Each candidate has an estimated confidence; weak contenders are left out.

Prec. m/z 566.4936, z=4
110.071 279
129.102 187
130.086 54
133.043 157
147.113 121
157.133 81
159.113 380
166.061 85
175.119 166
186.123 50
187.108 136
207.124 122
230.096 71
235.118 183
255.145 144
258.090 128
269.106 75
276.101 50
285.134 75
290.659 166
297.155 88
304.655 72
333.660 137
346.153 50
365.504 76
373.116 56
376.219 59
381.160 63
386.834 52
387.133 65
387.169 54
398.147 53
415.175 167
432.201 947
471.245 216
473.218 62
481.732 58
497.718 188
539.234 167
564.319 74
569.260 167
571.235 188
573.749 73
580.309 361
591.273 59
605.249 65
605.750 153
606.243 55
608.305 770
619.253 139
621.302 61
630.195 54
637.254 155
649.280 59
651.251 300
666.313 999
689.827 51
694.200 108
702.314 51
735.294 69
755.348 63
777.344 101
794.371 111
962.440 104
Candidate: RAWGHPC(cam)EM(ox)C(cam)PAQPHPC(cam)R
Confidence: almost certain, 99%
Mods: carbamidomethylation on C7, oxidation on M9, carbamidomethylation on C10 and carbamidomethylation on C17; Monoisotopic mass: 2261.9452 Da; Explained intensity: 67%; Observed mass: 2261.945 Da; Residues whose order the peaks leave open: R1-G4, P6-E8, P11-A12, P16-C17
Fragment annotation: 666.313 y5, 432.201 y3, 608.305 b5, 580.309 a5, 651.251 b10++, 110.071 immonium H, 471.245 b4, 571.235 b9++, 497.718 b8++, 235.118 int HP, 415.175 y3-NH3, 569.260 y4, 175.119 y1, 133.043 immonium C(cam), 333.660 y5++, 258.090 int PC(cam), 207.124 int HP-CO, 794.371 y6, 694.200 int PC(cam)EM(ox)C(cam), 777.344 y6-NH3, 297.155 int PAQ, 285.134 y4++, 304.655 b5++, 230.096 int PC(cam)-CO, 735.294 b12++, 387.133 int PC(cam)E, 381.160 b9+++, 473.218 y8-NH3++, 591.273 b5-NH3, 649.280 y5-NH3, 481.732 y8++

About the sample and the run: Sample source (organism): Homo sapiens. Sample details: clinical group: histologically normal; time: adult; material: ovary; extract: basic reversed-phase peptide fractionation; method: basic reversed-phase fractionation, LTQ Orbitrap Elite; fraction: 06. Fragmentation type: HCD.